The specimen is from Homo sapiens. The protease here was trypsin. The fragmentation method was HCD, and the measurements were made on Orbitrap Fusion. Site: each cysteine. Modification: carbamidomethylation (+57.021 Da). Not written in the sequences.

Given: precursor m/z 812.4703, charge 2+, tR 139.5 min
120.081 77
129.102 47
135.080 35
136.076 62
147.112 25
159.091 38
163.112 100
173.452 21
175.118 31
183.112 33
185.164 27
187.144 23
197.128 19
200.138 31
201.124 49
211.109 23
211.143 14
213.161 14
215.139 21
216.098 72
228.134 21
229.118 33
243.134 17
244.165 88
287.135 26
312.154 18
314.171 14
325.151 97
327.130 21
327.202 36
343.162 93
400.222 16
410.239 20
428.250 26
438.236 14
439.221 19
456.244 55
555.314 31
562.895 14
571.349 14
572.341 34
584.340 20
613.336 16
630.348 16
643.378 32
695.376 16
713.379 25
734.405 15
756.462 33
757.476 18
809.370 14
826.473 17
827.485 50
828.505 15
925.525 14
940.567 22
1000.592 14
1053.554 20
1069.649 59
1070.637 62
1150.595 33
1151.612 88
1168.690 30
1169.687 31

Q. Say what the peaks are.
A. y(1)-H2O+ = 129.102; y(1)+ = 147.112; a(2)+ = 201.124; b(2)-H2O+ = 211.109; b(2)+ = 229.118; y(2)+ = 244.165; internal-ATN = 287.135; internal-ELA = 314.171; b(3)-H2O+ = 325.151; internal-VNL = 327.202; b(3)+ = 343.162; a(4)+ = 428.250; b(4)-H2O+ = 438.236; b(4)-NH3+ = 439.221; b(4)+ = 456.244; b(5)+ = 555.314; y(5)+ = 572.341; y(6)+ = 643.378; y(7)+ = 756.462; y(8)+ = 827.485; y(9)+ = 940.567; y(11)+ = 1168.690; y(11)+ 13C = 1169.687

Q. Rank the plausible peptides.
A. EVNLVELALATNIPK
Match probability: 0.99
Lower-ranked matches: -

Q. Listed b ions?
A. b2, b3, b4 and b5.

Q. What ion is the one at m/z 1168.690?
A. Peak at m/z 1168.690, assigned y(11)+: the last 11 residues (VELALATNIPK), charge 1+.

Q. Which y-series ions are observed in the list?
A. y1, y2, y5, y6, y7, y8, y9 and y11.

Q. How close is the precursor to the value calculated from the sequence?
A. Calculated m/z 812.4694 implies an error of +1.1 ppm.